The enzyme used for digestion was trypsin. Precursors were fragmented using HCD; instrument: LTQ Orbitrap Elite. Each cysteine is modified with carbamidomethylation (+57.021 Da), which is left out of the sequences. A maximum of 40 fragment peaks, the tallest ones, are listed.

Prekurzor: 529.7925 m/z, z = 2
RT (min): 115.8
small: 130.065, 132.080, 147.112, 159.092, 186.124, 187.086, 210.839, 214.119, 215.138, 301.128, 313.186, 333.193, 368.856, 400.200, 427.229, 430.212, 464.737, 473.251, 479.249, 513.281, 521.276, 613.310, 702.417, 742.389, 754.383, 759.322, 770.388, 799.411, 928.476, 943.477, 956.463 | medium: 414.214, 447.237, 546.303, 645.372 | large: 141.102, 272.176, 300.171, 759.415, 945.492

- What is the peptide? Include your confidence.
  {"IWNVVNWK": "secure"}

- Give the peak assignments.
    147.11 y1
  159.09 immonium W
  186.12 int. NV-CO
  214.12 int. NV
  272.18 a2
  300.17 b2
  301.13 int. WN
  313.19 int. NVV
  333.19 y2
  400.20 int. WNV
  414.21 b3
  427.23 int. NVVN
  430.21 y3-NH3
  447.24 y3
  464.74 y7-NH3++
  473.25 y7++
  513.28 b4
  521.28 parent-NH3++
  546.30 y4
  645.37 y5
  742.39 y6-NH3
  759.42 y6
  928.48 y7-NH3
  945.49 y7

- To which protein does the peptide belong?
  Superoxide dismutase [Mn], mitochondrial (SOD2, P00447), residues 215 to 222.

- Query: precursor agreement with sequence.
  That is an error of -0.4 ppm, since the calculated m/z is 529.7927.